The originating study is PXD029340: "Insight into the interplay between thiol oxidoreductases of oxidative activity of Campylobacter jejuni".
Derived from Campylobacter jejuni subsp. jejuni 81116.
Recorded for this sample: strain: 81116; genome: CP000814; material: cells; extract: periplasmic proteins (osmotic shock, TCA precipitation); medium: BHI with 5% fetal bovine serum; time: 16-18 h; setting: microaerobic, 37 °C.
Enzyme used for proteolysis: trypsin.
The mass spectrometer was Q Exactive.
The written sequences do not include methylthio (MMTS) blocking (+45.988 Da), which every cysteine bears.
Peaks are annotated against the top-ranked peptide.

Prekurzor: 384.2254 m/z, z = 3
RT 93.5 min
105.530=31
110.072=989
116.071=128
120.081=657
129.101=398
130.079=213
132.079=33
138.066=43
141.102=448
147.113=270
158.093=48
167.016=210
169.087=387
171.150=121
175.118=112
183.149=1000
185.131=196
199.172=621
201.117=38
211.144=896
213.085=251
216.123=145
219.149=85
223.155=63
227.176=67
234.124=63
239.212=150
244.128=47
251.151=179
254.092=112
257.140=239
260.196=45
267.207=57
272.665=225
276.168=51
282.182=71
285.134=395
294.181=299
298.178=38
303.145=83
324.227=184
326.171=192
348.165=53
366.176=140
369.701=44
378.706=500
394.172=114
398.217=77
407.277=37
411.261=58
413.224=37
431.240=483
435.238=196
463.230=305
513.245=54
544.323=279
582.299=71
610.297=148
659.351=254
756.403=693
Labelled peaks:
147.11 → y1 +K
294.18 → y2 +F
431.24 → y3 +H
216.12 → y3++
544.32 → y4 +I
272.67 → y4++
659.35 → y5 +D
756.40 → y6 +P
378.71 → y6++
282.18 → b3 +API
129.10 → y1-H2O
276.17 → y2-H2O
369.70 → y6-H2O++
141.10 → a2
324.23 → int. PII
326.17 → int. IPD
366.18 → int. DIH
398.22 → int. IHF
463.23 → int. PDIH
513.25 → int. DIHF
610.30 → int. PDIHF
110.07 → imm H
120.08 → imm F
Best hit: APIIPDIHFK
Estimated probability: 0.99
Modifications: none
Elemental formula: C56H87N13O13
Precursor mass error: -0.2 ppm
Explained intensity: 51%
Cleavages seen: 7 of 9
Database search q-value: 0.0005
Organism: Campylobacter jejuni